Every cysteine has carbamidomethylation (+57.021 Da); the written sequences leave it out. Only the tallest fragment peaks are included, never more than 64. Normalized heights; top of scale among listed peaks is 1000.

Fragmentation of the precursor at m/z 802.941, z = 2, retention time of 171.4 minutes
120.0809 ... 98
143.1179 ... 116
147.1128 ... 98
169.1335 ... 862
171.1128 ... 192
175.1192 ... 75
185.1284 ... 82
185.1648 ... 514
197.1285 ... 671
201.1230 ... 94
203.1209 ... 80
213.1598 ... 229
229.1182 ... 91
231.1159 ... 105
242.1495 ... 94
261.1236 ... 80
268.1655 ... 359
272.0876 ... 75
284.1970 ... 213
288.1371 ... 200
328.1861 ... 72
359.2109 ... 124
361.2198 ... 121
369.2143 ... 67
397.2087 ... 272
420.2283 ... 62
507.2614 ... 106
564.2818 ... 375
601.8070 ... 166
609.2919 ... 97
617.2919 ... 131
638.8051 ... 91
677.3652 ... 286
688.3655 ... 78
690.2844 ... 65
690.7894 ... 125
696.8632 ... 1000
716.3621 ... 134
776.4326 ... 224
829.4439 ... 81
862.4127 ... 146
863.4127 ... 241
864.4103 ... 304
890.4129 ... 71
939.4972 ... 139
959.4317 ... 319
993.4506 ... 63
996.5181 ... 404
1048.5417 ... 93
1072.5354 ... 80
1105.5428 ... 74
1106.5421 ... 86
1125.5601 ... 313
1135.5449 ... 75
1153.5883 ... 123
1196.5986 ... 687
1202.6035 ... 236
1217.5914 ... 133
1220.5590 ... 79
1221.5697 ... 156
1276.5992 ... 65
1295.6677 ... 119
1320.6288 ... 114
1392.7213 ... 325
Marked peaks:
y_1 147.11
y_3 420.23
y_4 507.26
y_5 564.28
y_6 677.37
y_7 776.43
y_8 939.50
y_9 996.52
y_10 1125.56
y_11 1196.60
y_12 1295.67
y_13 1392.72
y_13++ 696.86
b_2 213.16
b_8 829.44
a_2 185.16
internal PVA 268.17
internal PVAE 397.21
internal PVAEGY 617.29
Leading candidate: VIPVAEGYVIGSCIK
Conf.: 99%
Measured neutral mass: 1603.867 Da; Order not fixed by the main ion series: V1-I2, C13-I14

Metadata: The sample was prepared from Homo sapiens. Fragmented by HCD.